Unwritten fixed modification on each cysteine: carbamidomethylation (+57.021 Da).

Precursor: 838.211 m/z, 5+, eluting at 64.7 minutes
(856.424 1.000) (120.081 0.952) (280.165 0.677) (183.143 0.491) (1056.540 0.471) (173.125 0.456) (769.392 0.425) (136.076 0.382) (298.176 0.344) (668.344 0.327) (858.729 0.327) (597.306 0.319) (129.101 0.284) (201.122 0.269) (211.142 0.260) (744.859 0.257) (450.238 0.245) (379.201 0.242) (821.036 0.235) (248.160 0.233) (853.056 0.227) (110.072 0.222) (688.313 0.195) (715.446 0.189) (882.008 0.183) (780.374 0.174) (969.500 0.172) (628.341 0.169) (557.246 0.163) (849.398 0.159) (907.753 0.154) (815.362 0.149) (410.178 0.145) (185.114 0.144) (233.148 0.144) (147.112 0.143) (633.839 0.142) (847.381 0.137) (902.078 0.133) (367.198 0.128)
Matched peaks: y1 = 147.112 | y2 = 248.160 | y3 = 379.201 | y4 = 450.238 | y5 = 597.306 | y6 = 668.344 | y7 = 769.392 | y8 = 856.424 | y9 = 969.500 | y10 = 1056.540 | y12^2+ = 633.839 | b4 = 410.178 | b5 = 557.246 | b12^2+ = 688.313 | b13^2+ = 744.859 | b14^2+ = 780.374 | b22^3+ = 821.036 | b23^3+ = 858.729 | b24^3+ = 907.753 | y1-18 = 129.101 | LS internal = 201.122 | PL internal = 211.142 | LSP-18 internal = 280.165 | LSP internal = 298.176 | imm. H = 110.072 | imm. F = 120.081 | imm. Y = 136.076
What it could be: {"ANSHFATAFYQHLADSKNNNDNIFLSPLSISTAFAMTK": "99%"}
Modified residues: none
Molecular formula: C187H280N50O58S
Calculated monoisotopic mass: 4186.0218 Da
Explained intensity: 76%
Cleavages seen: 19 of 37
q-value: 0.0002
Order not shown by the fragments: A1-H4, A6-H12, D15-N22, L25-S26, P27-L28

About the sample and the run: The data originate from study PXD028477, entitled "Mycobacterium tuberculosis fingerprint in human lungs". The study's record names Homo sapiens and Mycobacterium tuberculosis H37Rv. Conditions of this sample: material: exhaled breath condensate; extract: total protein, trypsin digest. Digestion protease: trypsin. These spectra were measured on Q Exactive HF-X.